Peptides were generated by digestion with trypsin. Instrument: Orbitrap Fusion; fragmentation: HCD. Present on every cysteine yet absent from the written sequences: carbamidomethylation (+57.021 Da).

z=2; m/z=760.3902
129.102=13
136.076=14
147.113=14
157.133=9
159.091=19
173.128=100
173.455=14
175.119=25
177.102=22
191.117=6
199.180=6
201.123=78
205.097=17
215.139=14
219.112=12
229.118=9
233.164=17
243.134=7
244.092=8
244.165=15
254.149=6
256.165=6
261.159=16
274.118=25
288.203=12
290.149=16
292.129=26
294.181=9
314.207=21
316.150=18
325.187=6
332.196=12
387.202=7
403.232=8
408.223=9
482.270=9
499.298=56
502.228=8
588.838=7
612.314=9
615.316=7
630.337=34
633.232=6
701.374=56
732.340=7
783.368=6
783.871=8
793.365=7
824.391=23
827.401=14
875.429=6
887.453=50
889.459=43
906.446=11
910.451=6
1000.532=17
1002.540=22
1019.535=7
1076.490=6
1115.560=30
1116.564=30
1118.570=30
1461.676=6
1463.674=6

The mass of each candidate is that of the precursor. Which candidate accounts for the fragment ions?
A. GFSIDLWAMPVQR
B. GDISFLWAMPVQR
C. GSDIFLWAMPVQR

A
How many b and y ions does each candidate match? 9 for A, 6 for B and 6 for C.

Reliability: high
Fragment ions: [(175.119, "y1"), (499.298, "y4"), (630.337, "y5"), (701.374, "y6"), (887.453, "y7"), (1000.532, "y8"), (1115.560, "y9"), (205.097, "b2"), (292.129, "b3"), (482.270, "y4-NH3"), (274.118, "b3-H2O"), (387.202, "b4-H2O"), (502.228, "b5-H2O"), (615.316, "b6-H2O"), (177.102, "a2"), (316.150, "int(SID)"), (325.187, "int(PVQ)"), (159.091, "Imm-W"), (1116.564, "y9 isotope")]